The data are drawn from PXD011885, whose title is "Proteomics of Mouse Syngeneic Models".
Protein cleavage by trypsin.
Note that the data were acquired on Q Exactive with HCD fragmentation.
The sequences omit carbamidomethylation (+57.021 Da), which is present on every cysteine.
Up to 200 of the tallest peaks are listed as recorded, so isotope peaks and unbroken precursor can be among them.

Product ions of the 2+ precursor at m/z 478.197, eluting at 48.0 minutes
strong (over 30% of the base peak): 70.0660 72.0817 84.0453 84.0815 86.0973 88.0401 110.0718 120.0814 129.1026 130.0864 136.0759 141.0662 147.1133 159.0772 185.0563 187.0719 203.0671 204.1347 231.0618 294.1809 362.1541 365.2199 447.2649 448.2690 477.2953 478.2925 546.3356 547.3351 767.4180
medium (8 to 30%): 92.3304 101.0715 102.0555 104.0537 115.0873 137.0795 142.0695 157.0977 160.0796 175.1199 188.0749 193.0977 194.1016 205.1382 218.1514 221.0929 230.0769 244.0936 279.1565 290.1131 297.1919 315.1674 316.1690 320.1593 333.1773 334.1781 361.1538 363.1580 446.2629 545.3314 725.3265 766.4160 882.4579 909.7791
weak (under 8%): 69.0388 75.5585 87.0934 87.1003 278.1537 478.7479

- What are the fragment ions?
  84.0815 -> immonium K-NH3, 88.0401 -> a1, 104.0537 -> immonium M, 120.0814 -> immonium F, 129.1026 -> y1-H2O, 130.0864 -> y1-NH3, 147.1133 -> y1, 203.0671 -> a2, 231.0618 -> b2, 294.1809 -> y2, 365.2199 -> y3, 725.3265 -> y6

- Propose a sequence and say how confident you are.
  DDDNMAFK (confidence 0.95)

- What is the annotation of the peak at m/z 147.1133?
  m/z: 147.1133 | Ion: y1 | Description: the last residue (K), charge 1+

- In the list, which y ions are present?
  y1, y2, y3 and y6.

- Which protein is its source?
  Monocarboxylate transporter 10 (Slc16a10, Q3U9N9), residues 103 to 110.